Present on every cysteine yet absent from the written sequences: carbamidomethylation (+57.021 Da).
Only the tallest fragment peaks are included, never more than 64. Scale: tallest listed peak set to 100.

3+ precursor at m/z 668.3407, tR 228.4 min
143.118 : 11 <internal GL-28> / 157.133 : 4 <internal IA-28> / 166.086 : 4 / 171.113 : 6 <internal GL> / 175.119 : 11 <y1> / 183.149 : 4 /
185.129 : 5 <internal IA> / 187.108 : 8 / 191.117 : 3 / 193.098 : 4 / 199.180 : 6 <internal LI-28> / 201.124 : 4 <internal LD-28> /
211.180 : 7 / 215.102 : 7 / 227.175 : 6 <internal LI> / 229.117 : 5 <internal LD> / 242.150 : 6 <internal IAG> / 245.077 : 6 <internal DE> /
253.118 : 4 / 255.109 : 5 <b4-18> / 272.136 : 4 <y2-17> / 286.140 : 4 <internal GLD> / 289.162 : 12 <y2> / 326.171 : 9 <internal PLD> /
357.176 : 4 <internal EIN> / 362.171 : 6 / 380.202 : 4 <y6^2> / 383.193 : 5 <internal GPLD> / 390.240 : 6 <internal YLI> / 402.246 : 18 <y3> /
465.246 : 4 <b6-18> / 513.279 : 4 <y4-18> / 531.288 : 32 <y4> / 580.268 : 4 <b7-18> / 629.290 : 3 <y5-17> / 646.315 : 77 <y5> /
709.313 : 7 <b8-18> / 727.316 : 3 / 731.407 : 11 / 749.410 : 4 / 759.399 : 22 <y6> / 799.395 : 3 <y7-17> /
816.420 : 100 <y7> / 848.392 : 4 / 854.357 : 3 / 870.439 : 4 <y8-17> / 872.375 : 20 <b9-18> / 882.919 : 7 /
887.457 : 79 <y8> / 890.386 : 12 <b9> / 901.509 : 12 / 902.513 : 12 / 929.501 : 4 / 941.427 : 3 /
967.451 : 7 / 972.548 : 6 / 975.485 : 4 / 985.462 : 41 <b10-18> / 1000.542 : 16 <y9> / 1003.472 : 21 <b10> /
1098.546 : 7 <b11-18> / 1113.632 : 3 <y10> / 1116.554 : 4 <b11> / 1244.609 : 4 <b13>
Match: GGTGPLDEYLIAGLDEINR, probability 0.99
PTMs: none | Calculated monoisotopic mass: 2002.0007 Da | Intensity explained: 83% | Precursor neutral mass: 2002.000 Da | Order not fixed by the main ion series: G1-Y9

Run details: For digestion, trypsin was used. Measured on Q Exactive (HCD).